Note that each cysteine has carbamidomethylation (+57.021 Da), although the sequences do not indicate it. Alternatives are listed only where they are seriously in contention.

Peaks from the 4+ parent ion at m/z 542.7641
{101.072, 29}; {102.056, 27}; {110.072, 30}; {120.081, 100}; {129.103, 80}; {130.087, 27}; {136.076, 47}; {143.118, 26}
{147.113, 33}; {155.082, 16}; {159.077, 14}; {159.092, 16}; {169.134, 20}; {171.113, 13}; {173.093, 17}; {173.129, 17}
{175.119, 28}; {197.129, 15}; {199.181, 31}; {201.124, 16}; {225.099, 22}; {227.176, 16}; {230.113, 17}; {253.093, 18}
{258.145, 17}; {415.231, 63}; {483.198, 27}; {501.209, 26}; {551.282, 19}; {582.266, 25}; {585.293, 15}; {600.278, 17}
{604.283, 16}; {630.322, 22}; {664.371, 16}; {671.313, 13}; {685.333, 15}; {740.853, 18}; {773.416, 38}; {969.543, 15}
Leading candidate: N(deam)HFTVAQAEDFDKLFQEK - 99%
Mods: deamidation on N1 | Molecular formula: C98H142N24O32 | Error: +2.3 ppm | Intensity explained: 62% | Bond coverage: 9 of 17 | Source protein: Sulfotransferase 2A1 (SULT2A1, Q06520) | Residues: 256-273 | Organism: Homo sapiens | Measured neutral mass: 2167.027 Da
Assignments: 147.113 = y1 +K, 551.282 = y4 +FQE, 664.371 = y5 +L, 585.293 = y9^2+, 685.333 = y11^2+ +AE, 253.093 = b2 +N(deam)H, 501.209 = b4 +FT, 600.278 = b5 +V, 671.313 = b6 +A, 129.103 = y1-H2O, 130.087 = y1-NH3, 258.145 = y2-H2O, 740.853 = y12-NH3^2+, 483.198 = b4-H2O, 582.266 = b5-H2O, 225.099 = a2, 143.118 = internal VA-CO, 171.113 = internal VA, 173.129 = internal TV-CO, 201.124 = internal TV, 101.072 = immonium Q, 102.056 = immonium E, 110.072 = immonium H, 120.081 = immonium F

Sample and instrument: Sample: Homo sapiens. The sample: material: liver tissue; method: LC-MS/MS, Q Exactive HF. Peptides were generated by digestion with trypsin. Acquired with HCD fragmentation.